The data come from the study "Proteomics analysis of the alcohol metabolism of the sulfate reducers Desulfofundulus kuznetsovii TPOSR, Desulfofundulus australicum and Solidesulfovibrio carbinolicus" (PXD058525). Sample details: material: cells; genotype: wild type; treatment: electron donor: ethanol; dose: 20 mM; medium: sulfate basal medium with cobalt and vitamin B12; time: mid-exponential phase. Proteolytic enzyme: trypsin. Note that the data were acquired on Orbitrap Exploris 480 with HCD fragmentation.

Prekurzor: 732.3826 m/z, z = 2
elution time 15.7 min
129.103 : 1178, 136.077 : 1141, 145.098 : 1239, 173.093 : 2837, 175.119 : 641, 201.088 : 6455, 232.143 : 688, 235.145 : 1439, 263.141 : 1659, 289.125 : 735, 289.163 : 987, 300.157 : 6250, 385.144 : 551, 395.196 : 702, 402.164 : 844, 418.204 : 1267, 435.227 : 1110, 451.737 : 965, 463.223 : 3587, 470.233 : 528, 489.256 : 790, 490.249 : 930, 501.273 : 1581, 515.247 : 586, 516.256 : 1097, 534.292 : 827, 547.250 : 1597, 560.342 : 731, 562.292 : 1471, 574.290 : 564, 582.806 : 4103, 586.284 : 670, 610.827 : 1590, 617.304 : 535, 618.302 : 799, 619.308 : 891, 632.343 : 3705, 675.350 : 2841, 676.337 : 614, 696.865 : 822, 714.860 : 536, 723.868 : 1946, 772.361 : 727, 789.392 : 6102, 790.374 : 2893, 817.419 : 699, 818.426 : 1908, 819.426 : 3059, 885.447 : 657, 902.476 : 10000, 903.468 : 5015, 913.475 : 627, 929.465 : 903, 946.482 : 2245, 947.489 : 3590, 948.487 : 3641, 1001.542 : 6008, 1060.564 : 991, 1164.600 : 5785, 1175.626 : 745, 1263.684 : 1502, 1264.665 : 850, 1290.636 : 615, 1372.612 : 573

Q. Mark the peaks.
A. 175.12 (y1 +R), 232.14 (y2 +G), 289.16 (y3 +G), 418.20 (y4 +E), 547.25 (y5 +E), 675.35 (y6 +K), 789.39 (y7 +N), 395.20 (y7²⁺), 902.48 (y8 +L), 451.74 (y8²⁺), 1001.54 (y9 +V), 501.27 (y9²⁺), 1164.60 (y10 +Y), 582.81 (y10²⁺), 1263.68 (y11 +V), 632.34 (y11²⁺), 696.87 (y12²⁺ +E), 201.09 (b2 +AE), 300.16 (b3 +V), 463.22 (b4 +Y), 562.29 (b5 +V), 772.36 (y7-NH3), 885.45 (y8-NH3), 574.29 (y10-NH3²⁺), 173.09 (a2), 435.23 (a4), 534.29 (a5), 723.87 (precursor-NH3²⁺), 235.15 (int VY-CO), 263.14 (int VY), 136.08 (imm(Y))

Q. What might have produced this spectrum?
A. AEVYVLNKEEGGR
Certainty: almost certain